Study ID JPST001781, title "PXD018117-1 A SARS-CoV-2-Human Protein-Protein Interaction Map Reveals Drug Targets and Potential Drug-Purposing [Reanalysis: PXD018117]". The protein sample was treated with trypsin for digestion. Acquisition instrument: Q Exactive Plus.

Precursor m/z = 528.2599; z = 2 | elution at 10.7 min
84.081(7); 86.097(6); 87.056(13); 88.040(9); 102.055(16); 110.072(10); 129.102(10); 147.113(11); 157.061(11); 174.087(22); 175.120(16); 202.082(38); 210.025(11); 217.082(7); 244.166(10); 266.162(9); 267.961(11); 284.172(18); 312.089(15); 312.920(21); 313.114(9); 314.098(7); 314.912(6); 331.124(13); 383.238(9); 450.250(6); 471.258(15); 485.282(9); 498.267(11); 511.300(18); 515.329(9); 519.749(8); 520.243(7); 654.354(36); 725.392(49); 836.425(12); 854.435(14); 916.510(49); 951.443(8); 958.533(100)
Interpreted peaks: 84.08 [immonium K-NH3], 87.06 [a1], 88.04 [immonium D], 102.06 [immonium E], 110.07 [immonium H], 129.10 [y1-H2O], 147.11 [y1], 174.09 [a2], 202.08 [b2], 217.08 [SE internal], 266.16 [y2-H2O], 284.17 [y2], 313.11 [b3-H2O], 314.10 [b3-NH3], 331.12 [b3], 383.24 [y3], 498.27 [y4], 519.75 [prec-NH3++], 654.35 [y6], 725.39 [y7], 836.43 [y8-H2O], 854.44 [y8]
Sequence: NSEAGVDVHK
Certainty: 0.99
Molecular formula: C43H70N14O17 | Backbone bonds with an ion: 7 of 9 | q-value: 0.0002 | Residues whose order the peaks leave open: N1-S2, G5-V6